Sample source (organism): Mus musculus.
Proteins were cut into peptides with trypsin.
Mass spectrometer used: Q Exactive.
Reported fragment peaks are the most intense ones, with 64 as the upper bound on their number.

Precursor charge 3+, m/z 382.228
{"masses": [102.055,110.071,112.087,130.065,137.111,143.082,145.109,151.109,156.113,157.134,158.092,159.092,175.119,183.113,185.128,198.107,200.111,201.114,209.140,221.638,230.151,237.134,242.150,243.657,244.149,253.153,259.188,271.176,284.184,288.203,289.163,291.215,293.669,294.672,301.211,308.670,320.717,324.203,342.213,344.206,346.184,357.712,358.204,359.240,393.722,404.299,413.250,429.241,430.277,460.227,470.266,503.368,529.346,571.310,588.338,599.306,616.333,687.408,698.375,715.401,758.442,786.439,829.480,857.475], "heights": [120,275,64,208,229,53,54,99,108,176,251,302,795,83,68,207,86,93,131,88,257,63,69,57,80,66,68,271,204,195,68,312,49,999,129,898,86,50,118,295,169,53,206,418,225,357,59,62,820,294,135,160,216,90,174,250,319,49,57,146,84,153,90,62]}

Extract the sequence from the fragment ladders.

From precursor m/z 382.228 and charge 3+, the neutral mass comes to 1143.662 Da.

Start at 19.018 (water plus a proton) and follow the y series from the C-terminus:
y1 175.119: +156.101 = R
y2 288.203: +113.084 = L/I
y3 359.240: +71.037 = A
y4 430.277: +71.037 = A
y5 529.346: +99.069 = V
From the final y ion to the full peptide (MH+): 615.32 = an open gap

b ladder (N-terminus first), start = proton (1.007):
b1 301.211: +300.204 = R with the terminal +144.10
b3 616.333: +315.122 = a gap consistent with E + W
b4 715.401: +99.068 = V
b5 786.439: +71.038 = A
b6 857.475: +71.036 = A
From the last b ion to the whole peptide (MH+ - H2O): 269.18 = a gap consistent with L/I + R

Together the steps give [iTRAQ4plex]-R(315.122 Da)VAALR, with each open stretch written as its mass. L stands for leucine or isoleucine, which have the same mass.

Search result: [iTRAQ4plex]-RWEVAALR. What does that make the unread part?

The gap of 315.122 is WE, calculated 315.122.
The whole peptide comes to 1143.663 Da, against 1143.662 measured.

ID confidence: very high, 99%
Interpreted peaks: y1 = 175.119 | y2 = 288.203 | y3 = 359.240 | y4 = 430.277 | y5 = 529.346 | b1 = 301.211 | b1(2+) = 151.109 | b2(2+) = 244.149 | b3 = 616.333 | b3(2+) = 308.670 | b4 = 715.401 | b4(2+) = 358.204 | b5 = 786.439 | b5(2+) = 393.722 | b6 = 857.475 | b6(2+) = 429.241 | y1-17 = 158.092 | y2-17 = 271.176 | y3-17 = 342.213 | y4-17 = 413.250 | b2-17 = 470.266 | b3-17 = 599.306 | b4-17 = 698.375 | a3 = 588.338 | a4 = 687.408 | a5 = 758.442 | a6 = 829.480 | internal AA = 143.082 | internal AL-28 = 157.134 | internal AL = 185.128 | internal VAA = 242.150 | imm E = 102.055 | imm R-17 = 112.087 | imm W = 159.092 | whole tag = 145.109